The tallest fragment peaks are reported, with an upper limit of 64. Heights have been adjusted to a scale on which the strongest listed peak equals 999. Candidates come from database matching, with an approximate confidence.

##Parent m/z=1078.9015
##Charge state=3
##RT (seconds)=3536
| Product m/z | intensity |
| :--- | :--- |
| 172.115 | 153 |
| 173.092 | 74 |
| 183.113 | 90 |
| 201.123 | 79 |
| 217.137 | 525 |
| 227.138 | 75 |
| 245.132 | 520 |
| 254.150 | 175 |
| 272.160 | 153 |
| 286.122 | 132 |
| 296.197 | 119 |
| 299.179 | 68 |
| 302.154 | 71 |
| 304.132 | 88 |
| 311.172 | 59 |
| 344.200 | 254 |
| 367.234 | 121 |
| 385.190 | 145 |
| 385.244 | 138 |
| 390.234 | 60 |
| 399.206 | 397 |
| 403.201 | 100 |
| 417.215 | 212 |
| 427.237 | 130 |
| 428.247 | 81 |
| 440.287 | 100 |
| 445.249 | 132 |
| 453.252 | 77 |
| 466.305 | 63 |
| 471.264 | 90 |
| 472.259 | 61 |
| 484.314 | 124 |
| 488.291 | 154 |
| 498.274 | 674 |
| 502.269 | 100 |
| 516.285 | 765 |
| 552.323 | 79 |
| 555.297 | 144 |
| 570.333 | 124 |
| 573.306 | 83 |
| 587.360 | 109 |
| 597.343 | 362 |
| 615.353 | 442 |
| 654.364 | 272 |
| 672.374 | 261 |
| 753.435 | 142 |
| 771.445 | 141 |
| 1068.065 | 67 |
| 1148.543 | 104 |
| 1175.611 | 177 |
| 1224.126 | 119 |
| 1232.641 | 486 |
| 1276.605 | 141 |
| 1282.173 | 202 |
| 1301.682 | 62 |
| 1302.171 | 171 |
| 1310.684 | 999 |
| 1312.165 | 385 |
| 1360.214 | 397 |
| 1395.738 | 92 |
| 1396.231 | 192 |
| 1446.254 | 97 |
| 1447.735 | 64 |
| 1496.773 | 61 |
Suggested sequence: MLVTAVGVNSQTGIIFTLLGAGGEEEEKKDK
Conf.: good
PTMs: none; Molecular formula: C141H236N36O48S; Matched intensity: 73%; Bonds covered: 12 of 30; Protein match: Plasma membrane calcium-transporting ATPase 2 (ATP2B2, Q01814); Protein positions: 271-301; Neutral mass: 3233.683 Da
Peak labels:
y3+: 390.234
y10+: 1148.543
y12+: 1276.605
y20++: 1068.065
y22++: 1175.611
y23++: 1232.641
y24++: 1282.173
y25++: 1310.684
y26++: 1360.214
y27++: 1395.738
y28++: 1446.254
b2+: 245.132
b3+: 344.200
b4+: 445.249
b5+: 516.285
b6+: 615.353
b7+: 672.374
b8+: 771.445
y23-NH3++: 1224.126
y25-H2O++: 1301.682
y25-NH3++: 1302.171
b4-H2O+: 427.237
b5-H2O+: 498.274
b6-H2O+: 597.343
b7-H2O+: 654.364
b8-H2O+: 753.435
a2+: 217.137
a5+: 488.291
a6+: 587.360
int. TA: 173.092
int. VT-H2O: 183.113
int. VT: 201.123
int. VTA-H2O: 254.150
int. VTA: 272.160
int. LVTA: 385.244
y27++ 13C: 1396.231

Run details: Taxon: Homo sapiens. Proteins were subjected to digestion with trypsin. Fragmentation: HCD.